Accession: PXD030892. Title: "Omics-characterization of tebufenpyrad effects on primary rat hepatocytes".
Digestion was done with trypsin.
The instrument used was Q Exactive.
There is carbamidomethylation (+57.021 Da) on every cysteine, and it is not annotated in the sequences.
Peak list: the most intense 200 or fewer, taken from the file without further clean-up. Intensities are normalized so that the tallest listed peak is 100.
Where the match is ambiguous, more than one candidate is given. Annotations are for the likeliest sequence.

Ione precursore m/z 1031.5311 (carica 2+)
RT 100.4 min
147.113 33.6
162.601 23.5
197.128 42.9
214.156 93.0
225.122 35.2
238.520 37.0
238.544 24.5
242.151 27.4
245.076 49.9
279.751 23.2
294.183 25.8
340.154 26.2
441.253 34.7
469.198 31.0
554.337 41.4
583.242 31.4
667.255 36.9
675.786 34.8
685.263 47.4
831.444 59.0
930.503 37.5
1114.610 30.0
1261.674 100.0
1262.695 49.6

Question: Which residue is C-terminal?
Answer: That is lysine (K).

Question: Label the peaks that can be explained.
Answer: 147.113 y1, 294.183 y2, 441.253 y3, 554.337 y4, 831.444 y6, 930.503 y7, 242.151 b2, 225.122 b2-NH3, 340.154 b3-NH3, 469.198 b4-NH3, 583.242 b5-H2O, 685.263 b6-NH3, 214.156 a2

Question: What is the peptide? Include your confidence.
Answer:
1) QLDEDTVFALVNYIFFK (very strong)

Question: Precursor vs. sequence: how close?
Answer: Theoretical m/z 1031.5302; mass error +0.8 ppm.

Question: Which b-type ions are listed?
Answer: b2.